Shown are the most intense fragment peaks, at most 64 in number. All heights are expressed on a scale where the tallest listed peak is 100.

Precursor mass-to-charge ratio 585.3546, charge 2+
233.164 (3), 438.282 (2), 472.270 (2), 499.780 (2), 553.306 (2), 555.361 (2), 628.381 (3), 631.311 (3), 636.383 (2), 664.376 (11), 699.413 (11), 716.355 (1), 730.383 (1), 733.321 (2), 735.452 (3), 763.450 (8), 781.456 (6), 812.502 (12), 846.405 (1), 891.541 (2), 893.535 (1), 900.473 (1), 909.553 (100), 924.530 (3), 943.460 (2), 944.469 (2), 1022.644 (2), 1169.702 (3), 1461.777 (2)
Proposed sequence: FIPLARPEVK
Posterior probability: 0.99
PTMs: none
Monoisotopic mass: 1168.6968 Da
Error: -1.9 ppm
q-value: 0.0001
Source protein: Deoxynucleoside triphosphate triphosphohydrolase SAMHD1 (SAMHD1, Q9Y3Z3)
Residues whose order the peaks leave open: P7-E8, V9-K10
Fragment matches:
909.55	y8
812.50	y7
699.41	y6
664.38	int. PLARPE
233.16	a2
628.38	y5
924.53	b8
1169.70	precursor
438.28	int. PLAR
1022.64	y9
891.54	y8-H2O
472.27	y4

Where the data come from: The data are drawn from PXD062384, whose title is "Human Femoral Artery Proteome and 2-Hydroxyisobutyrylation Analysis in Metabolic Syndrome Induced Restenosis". The sample was sourced from Homo sapiens. Protease: trypsin. Data were collected on timsTOF Pro. Where isotope peaks gave a fragment's charge, it was converted to its singly charged m/z.